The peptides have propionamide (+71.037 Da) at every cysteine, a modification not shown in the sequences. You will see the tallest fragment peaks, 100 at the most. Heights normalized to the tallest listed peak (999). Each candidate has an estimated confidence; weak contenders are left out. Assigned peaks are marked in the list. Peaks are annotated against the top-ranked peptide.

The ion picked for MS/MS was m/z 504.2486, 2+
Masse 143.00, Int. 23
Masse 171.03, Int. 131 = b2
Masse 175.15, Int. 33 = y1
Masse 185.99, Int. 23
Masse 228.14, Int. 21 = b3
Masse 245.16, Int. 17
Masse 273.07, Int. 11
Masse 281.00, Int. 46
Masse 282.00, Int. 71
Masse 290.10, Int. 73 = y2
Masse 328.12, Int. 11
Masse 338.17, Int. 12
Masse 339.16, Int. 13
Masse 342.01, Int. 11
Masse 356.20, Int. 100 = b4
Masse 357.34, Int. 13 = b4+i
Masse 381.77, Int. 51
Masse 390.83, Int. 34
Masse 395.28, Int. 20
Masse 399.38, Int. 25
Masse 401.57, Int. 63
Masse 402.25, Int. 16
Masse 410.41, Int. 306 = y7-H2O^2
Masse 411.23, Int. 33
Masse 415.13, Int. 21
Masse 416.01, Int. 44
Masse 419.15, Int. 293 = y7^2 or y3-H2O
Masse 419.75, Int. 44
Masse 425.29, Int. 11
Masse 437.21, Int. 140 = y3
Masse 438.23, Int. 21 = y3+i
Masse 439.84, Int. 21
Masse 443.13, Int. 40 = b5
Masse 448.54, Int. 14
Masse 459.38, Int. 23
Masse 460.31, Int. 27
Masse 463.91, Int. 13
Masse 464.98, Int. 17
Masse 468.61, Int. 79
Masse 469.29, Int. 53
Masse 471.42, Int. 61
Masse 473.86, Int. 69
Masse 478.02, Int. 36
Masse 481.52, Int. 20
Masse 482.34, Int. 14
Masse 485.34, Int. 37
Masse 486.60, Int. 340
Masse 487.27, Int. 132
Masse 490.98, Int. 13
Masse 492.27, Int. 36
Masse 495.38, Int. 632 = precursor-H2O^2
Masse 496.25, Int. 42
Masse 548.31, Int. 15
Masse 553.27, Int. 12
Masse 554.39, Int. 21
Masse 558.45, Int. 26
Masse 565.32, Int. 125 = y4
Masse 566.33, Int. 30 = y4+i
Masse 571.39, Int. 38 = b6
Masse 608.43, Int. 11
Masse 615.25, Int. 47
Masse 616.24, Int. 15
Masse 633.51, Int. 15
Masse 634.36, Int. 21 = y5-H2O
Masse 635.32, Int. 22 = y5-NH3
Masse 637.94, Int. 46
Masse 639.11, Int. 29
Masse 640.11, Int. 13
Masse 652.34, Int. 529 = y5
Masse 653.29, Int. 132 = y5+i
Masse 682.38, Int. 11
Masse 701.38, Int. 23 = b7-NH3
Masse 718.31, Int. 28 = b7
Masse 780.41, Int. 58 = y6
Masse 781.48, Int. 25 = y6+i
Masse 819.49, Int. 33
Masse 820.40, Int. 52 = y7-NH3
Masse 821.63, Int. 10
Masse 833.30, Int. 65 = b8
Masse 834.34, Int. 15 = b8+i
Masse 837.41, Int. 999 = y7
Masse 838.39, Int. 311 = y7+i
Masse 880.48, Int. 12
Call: AVGQSQFDR, probability 99%
Modifications: none
Elemental formula: C42H66N14O15
Theoretical neutral mass: 1006.4832 Da
Share of listed intensity explained: 69%
Bonds covered: 7 of 8
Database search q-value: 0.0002
Precursor neutral mass: 1006.483 Da

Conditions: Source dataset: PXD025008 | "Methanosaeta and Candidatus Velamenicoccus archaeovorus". Sample details: run type: fraction series; organism: Methanosaeta and Candidatus Velamenicoccus archaeovorus (enrichment culture); material: cells; medium: methanogenic medium with limonene as carbon source; extract: 10 000 S pellet (10kS cells); fraction: gel slice 02. Protease used: trypsin. Instrument = LTQ Orbitrap Velos; fragmentation = CID. Low-resolution MS/MS; allow 0.5 m/z on fragment masses.